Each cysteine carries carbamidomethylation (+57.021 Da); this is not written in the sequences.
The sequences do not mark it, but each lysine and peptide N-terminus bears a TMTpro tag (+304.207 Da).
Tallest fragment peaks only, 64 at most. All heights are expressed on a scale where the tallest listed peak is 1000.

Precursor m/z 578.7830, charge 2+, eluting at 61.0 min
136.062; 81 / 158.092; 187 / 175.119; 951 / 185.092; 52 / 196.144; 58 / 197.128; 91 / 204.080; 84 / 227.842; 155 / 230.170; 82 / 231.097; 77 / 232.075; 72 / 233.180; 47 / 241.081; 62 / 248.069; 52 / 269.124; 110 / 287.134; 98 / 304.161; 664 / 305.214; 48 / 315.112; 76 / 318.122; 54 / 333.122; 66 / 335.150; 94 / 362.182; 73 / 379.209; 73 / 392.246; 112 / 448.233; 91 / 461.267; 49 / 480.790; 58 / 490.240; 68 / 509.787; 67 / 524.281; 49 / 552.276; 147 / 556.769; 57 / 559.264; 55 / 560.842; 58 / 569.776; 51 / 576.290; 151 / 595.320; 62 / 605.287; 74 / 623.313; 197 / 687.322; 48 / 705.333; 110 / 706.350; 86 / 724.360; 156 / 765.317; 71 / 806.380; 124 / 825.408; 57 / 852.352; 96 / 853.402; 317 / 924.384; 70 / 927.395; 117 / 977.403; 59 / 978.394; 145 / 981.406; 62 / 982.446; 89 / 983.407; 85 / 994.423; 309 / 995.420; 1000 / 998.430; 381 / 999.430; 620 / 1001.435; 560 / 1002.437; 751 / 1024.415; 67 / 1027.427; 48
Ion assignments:
158.09 y1-NH3
175.12 y1
287.13 y2-NH3
304.16 y2
305.21 intact tag
315.11 internal-CAT-H2O
333.12 internal-CAT
392.25 b1
524.28 a2
552.28 b2
569.78 precursor-H2O 2+
595.32 a3
605.29 y5
623.31 b3
706.35 b4-H2O
724.36 b4
765.32 y6
825.41 a5
853.40 b5
982.45 b6
Assignment: SCATEER [99%]
Modified residues: only the fixed ones
Molecular formula: C39[13C]7H78N12[15N]2O18S
Explained intensity: 35%
Organism: Homo sapiens
Order not fixed by the main ion series: none

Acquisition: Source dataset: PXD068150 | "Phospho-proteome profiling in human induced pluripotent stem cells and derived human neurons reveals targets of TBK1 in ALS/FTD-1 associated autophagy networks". Biological source: Homo sapiens. Sample conditions: method: TMTpro 18-plex, Orbitrap HCD MS2. Digestion protease: trypsin. The fragments were produced by HCD.